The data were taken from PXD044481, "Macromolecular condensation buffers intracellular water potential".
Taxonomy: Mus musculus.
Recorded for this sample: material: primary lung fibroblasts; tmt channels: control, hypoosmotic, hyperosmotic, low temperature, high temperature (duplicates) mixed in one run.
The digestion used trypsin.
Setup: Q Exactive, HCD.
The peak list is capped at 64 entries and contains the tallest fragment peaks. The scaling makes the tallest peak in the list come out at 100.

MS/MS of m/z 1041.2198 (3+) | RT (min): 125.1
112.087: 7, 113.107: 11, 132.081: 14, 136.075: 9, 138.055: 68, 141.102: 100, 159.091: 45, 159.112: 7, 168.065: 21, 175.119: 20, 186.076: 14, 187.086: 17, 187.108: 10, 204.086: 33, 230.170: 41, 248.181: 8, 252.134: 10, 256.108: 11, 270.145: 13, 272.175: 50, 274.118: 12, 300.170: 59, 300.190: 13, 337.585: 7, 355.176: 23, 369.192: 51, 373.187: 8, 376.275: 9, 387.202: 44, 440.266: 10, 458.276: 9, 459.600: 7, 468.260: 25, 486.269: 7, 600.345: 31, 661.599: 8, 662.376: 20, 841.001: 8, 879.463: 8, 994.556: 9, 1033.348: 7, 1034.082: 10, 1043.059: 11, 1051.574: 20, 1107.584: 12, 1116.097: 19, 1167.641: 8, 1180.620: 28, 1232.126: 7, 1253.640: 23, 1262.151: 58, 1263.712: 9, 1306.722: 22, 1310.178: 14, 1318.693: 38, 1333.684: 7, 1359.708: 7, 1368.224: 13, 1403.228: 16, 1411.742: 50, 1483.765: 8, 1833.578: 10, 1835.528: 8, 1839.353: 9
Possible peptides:
* IWSVIYEENC(cam)FK(tmt)PQTIQRPLASGR (very high, 99%)
Modifications: carbamidomethylation on C10 and a TMT 6/10/11-plex tag on K12 | Theoretical neutral mass: 3120.6382 Da | Precursor error: -0.2 ppm | Backbone bonds with an ion: 13 of 23 | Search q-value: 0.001 | Species: Mus musculus | Observed mass: 3120.638 Da | Residues whose order the peaks leave open: I1-W2, C10-F11, P13-R18, L20-G23
Ion assignments: 300.170 b2, 1262.151 y19++, 369.192 b3-H2O, 1411.742 y22++, 272.175 a2, 159.091 Imm-W, 387.202 b3, 230.170 whole tag, 1318.693 y20++, 600.345 y6, 1180.620 y18++, 468.260 b4-H2O, 1253.640 y19-NH3++, 355.176 int(WSV-H2O), 1306.722 y12-NH3, 175.119 y1, 1051.574 y16++, 662.376 y12++, 1116.097 y17++, 1403.228 y22-NH3++, 1310.178 b19++, 300.190 int(SVI), 1368.224 y21++, 1107.584 y17-NH3++, 274.118 int(WS), 1043.059 y16-NH3++, 256.108 int(WS-H2O), 187.108 int(SV), 994.556 y15++, 458.276 a4, 136.075 Imm-Y, 841.001 y13++, 373.187 int(WSV), 112.087 Imm-R-NH3, 486.269 b4, 1359.708 y21-NH3++, 159.112 int(SV-CO)